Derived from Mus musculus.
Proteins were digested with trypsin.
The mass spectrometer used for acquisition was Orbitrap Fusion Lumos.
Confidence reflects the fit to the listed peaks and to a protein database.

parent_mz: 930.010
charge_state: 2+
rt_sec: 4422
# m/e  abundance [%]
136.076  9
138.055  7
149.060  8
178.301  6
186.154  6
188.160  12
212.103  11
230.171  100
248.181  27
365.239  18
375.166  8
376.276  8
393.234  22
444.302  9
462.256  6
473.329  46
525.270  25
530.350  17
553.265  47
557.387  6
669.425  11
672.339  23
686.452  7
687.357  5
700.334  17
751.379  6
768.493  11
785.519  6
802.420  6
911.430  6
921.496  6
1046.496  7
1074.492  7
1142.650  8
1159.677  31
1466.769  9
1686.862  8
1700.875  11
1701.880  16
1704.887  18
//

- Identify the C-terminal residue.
  K (lysine).

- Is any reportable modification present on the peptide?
  Yes, the following: a TMT 6/10/11-plex tag on the N-terminus, carbamidomethylation on C2 and a TMT 6/10/11-plex tag on K11.

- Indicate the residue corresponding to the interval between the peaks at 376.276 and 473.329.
  Here the gap is 97.053, a match for proline (P) with its residue mass of 97.053.

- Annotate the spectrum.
  376.276 y_1, 473.329 y_2, 686.452 y_4, 785.519 y_5, 1159.677 y_8, 1466.769 y_10, 393.234 b_1, 553.265 b_2, 700.334 b_3, 911.430 b_5, 1074.492 b_6, 669.425 y_4-NH3, 768.493 y_5-NH3, 1142.650 y_8-NH3, 365.239 a_1, 525.270 a_2, 672.339 a_3, 1046.496 a_6, 921.496 parent-NH3 2+, 212.103 internal PN, 375.166 internal PNY, 687.357 internal PNYVGR, 136.076 immonium Y, 230.171 tag ion

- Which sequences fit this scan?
  * [+229.1629]-YC[+57.0215]FPNYVGRPK[+229.1629]	near certain, 98%

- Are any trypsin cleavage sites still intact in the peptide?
  Count: 0.